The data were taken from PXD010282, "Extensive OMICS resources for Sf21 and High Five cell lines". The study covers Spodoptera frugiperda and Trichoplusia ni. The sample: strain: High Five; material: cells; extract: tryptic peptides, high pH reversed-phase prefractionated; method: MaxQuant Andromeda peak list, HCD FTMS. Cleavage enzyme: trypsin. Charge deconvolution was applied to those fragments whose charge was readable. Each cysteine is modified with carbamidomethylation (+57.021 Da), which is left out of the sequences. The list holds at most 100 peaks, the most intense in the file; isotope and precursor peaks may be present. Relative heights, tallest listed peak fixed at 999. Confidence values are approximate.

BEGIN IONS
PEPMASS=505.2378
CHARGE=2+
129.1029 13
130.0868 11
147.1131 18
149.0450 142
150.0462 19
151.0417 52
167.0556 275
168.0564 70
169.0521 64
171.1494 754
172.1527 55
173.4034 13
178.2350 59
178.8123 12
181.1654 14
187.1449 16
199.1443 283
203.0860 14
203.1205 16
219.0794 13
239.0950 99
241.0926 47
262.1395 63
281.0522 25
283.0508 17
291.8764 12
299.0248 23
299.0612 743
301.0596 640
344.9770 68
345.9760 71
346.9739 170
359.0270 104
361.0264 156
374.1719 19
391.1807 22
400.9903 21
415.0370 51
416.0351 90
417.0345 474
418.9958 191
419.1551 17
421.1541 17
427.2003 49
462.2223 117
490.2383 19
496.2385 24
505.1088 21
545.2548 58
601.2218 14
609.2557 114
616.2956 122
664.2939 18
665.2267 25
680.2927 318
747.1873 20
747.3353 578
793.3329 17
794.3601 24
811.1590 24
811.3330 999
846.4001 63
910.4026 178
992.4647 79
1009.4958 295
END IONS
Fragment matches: 147.1131 (y1 +K); 262.1395 (y2 +D); 391.1807 (y3 +E); 462.2223 (y4 +A); 609.2557 (y5 +M(+15.99)); 680.2927 (y6 +A); 811.3330 (y7 +M); 910.4026 (y8 +V); 199.1443 (b2 +VV); 129.1029 (y1-H2O); 130.0868 (y1-NH3); 545.2548 (y5-CH4SO); 616.2956 (y6-CH4SO); 747.3353 (y7-CH4SO); 846.4001 (y8-CH4SO); 171.1494 (a2); 496.2385 (precursor-H2O²⁺); 172.1527 (a2 isotope)
Possible peptides:
* VVMAM(+15.99)AEDK: near certain
Modifications: oxidation on M5; Calculated mass: 1008.4620 Da; Precursor mass error: -0.9 ppm; Intensity explained: 46%; Cleavages seen: 8 of 8; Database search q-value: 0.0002; Protein match: Dipeptidyl peptidase 3 (LOC113495042, A0A7E5VMK3); Species: Trichoplusia ni; Order taken from the database: none